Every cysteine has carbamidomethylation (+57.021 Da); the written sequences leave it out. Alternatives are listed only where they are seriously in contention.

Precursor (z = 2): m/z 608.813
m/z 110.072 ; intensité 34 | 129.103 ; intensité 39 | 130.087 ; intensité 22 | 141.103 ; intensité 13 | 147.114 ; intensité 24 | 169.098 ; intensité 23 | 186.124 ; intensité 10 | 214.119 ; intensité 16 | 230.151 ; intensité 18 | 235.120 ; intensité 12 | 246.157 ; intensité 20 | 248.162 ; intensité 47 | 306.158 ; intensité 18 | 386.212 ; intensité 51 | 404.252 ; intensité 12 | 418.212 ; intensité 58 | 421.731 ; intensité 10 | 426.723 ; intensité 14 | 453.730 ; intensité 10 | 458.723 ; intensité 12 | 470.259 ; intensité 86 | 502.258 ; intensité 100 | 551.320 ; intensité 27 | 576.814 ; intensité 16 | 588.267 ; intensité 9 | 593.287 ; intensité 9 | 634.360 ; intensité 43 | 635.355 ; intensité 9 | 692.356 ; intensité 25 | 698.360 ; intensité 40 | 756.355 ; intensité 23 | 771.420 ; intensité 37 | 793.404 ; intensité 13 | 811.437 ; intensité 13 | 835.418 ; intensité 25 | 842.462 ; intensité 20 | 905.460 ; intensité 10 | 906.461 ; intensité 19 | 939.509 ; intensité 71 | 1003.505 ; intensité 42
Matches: {"GGVPAHM(+15.99)FGVTK": "near certain, 99%"}
Modified residues: oxidation on M7 | Calculated mass: 1215.6070 Da | Share of listed intensity explained: 83% | Bonds covered: 8 of 11 | Source protein: Protein ecdysoneless homolog (ECD, O95905) | Organism: Homo sapiens | Measured neutral mass: 1215.611 Da
Explained peaks: 147.114 y1 | 248.162 y2 | 404.252 y4 | 551.320 y5 | 698.360 y6 | 835.418 y7 | 418.212 y7^2 | 906.461 y8 | 453.730 y8^2 | 1003.505 y9 | 502.258 y9^2 | 214.119 b3 | 129.103 y1-H2O | 130.087 y1-NH3 | 230.151 y2-H2O | 634.360 y6-CH4SO | 771.420 y7-CH4SO | 386.212 y7-CH4SO^2 | 421.731 y8-CH4SO^2 | 939.509 y9-CH4SO | 470.259 y9-CH4SO^2 | 186.124 a3 | 576.814 parent-CH4SO^2 | 141.103 int PA-CO | 169.098 int PA | 306.158 int PAH | 110.072 immonium H

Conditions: The material is from Homo sapiens. The digestion used trypsin. The method of fragmentation was HCD.